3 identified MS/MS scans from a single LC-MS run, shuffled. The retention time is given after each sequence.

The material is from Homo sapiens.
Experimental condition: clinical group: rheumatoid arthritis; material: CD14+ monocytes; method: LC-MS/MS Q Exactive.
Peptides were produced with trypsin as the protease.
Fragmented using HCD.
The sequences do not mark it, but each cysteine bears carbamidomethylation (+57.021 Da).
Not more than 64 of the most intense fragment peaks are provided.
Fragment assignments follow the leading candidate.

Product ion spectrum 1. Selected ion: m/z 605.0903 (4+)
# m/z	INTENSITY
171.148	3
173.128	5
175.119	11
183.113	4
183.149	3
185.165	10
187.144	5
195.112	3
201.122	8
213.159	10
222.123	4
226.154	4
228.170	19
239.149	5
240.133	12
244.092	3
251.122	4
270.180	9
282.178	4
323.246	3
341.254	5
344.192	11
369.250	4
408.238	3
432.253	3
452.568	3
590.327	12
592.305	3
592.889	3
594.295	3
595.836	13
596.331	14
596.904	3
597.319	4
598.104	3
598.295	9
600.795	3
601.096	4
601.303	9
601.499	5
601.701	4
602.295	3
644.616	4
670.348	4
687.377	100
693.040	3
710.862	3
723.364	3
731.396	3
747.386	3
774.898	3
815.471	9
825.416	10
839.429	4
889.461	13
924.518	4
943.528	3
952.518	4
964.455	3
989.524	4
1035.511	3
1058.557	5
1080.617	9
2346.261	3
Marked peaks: y1 at 175.119, y4 at 432.253, y6 at 590.327, y7 at 687.377, y7^2 at 344.192, y8 at 815.471, y8^2 at 408.238, y9 at 943.528, y10 at 1058.557, y13^2 at 710.862, y14^2 at 774.898, y15^2 at 825.416, y16^2 at 889.461, y18^2 at 989.524, y19^3 at 693.040, b2 at 228.170, b3 at 341.254, y7-NH3 at 670.348, b3-H2O at 323.246, int(VT-CO) at 173.128, int(VT-H2O) at 183.113, int(IV-CO) at 185.165, int(VT) at 201.122, int(IV) at 213.159, int(KP) at 226.154, int(QD) at 244.092
Potential peptides:
1. VKIVTVKTQAYQDQKPGTSGLR | 0.99
Recorded at 23.2 min

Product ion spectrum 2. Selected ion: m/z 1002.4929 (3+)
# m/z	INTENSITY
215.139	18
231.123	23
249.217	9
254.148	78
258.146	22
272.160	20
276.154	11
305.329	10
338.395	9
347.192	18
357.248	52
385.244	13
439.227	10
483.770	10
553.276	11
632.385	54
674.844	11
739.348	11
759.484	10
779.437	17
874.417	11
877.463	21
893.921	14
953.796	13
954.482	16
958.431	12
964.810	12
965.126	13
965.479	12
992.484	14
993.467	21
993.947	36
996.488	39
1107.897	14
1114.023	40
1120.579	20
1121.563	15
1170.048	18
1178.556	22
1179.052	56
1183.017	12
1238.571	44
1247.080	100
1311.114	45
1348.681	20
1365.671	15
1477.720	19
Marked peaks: y2 at 276.154, y3 at 347.192, y7 at 877.463, y7^2 at 439.227, y8 at 992.484, y9 at 1120.579, y11 at 1348.681, y11^2 at 674.844, y12 at 1477.720, y16^2 at 993.467, y18^2 at 1114.023, y19^2 at 1178.556, y20^2 at 1247.080, y21^2 at 1311.114, b2 at 215.139, b3 at 272.160, b4 at 385.244, b7 at 779.437, b12 at 1365.671, b15^2 at 893.921, y2-H2O at 258.146, y19-NH3^2 at 1170.048, y20-NH3^2 at 1238.571, b3-H2O at 254.148, b6-H2O at 632.385, a4 at 357.248, p-H2O^3 at 996.488, y19^2 iso1 at 1179.052
Potential peptides:
1. LTGIKHELQANCYEEVKDRCTLAEK | 0.99
Recorded at 29.8 min

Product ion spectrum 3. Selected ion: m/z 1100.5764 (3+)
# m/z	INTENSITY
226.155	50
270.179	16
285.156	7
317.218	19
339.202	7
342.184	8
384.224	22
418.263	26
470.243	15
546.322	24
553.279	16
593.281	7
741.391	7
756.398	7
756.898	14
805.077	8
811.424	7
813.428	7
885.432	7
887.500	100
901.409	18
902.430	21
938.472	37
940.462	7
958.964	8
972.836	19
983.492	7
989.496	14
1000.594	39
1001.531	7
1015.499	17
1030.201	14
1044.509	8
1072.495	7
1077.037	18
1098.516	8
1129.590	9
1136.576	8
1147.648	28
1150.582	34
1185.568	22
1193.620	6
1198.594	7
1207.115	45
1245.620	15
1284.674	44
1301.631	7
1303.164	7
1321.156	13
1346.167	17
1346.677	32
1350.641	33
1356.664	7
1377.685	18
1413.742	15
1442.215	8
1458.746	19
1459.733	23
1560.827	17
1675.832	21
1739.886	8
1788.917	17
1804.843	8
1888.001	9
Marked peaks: y3 at 317.218, y4 at 418.263, y5 at 546.322, y8 at 887.500, y9 at 1000.594, y10 at 1147.648, y12 at 1413.742, y13 at 1560.827, y14 at 1675.832, y15 at 1788.917, y16 at 1888.001, y23^2 at 1346.167, y25^2 at 1458.746, b3 at 270.179, b4 at 384.224, b8 at 811.424, b9 at 940.462, b11 at 1185.568, b11^2 at 593.281, b14^2 at 756.398, b16 at 1739.886, b19^2 at 1077.037, b20^2 at 1150.582, b21^2 at 1207.115, b23^2 at 1321.156, b24^2 at 1377.685, b21-NH3^2 at 1198.594, int(PK) at 226.155, int(LGN) at 285.156, int(LPM) at 342.184, int(PMLQ) at 470.243, y23^2 iso1 at 1346.677
Potential peptides:
1. VLGNPKSDEMNVKVLDFEHFLPMLQTVAK | 0.99
Recorded at 89.1 min